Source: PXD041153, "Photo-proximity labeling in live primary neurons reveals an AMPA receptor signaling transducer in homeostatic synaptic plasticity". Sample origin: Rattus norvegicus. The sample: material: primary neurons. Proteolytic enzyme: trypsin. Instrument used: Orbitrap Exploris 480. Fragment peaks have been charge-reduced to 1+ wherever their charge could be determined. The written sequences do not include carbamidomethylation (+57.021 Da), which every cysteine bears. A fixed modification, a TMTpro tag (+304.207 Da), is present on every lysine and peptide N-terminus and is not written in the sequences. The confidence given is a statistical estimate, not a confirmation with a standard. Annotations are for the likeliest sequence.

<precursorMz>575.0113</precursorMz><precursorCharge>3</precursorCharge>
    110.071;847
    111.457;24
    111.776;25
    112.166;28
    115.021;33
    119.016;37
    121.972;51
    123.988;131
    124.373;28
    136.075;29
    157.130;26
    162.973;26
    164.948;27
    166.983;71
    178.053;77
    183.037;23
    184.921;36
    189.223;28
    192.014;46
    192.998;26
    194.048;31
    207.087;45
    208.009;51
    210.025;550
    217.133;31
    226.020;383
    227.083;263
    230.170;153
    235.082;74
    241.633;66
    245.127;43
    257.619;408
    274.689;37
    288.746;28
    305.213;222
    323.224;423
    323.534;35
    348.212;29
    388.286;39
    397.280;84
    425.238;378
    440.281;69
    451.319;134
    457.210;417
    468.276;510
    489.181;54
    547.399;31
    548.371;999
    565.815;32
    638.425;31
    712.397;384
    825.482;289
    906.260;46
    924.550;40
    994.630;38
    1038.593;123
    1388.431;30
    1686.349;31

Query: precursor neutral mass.
The expression (m/z − 1.00728) × 3 evaluates to 1722.012 Da.

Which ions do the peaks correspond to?
y(1) +K = 451.319 | y(2) +P = 548.371 | y(2)++ = 274.689 | b(1) +Y = 468.276 | b(3) +PF = 712.397 | b(4) +I = 825.482 | b(5) +V = 924.550 | b(6) +N = 1038.593 | a(1) = 440.281 | int PF-CO = 217.133 | int PF = 245.127 | immonium H = 110.071 | immonium Y = 136.075 | whole tag = 305.213

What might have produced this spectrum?
YPFIVNHPK, 99%

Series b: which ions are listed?
b1, b3, b4, b5 and b6.

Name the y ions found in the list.
y1 and y2.

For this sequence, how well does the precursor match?
Referenced to the computed m/z of 575.0111, the error is +0.4 ppm.

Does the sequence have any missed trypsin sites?
None were missed.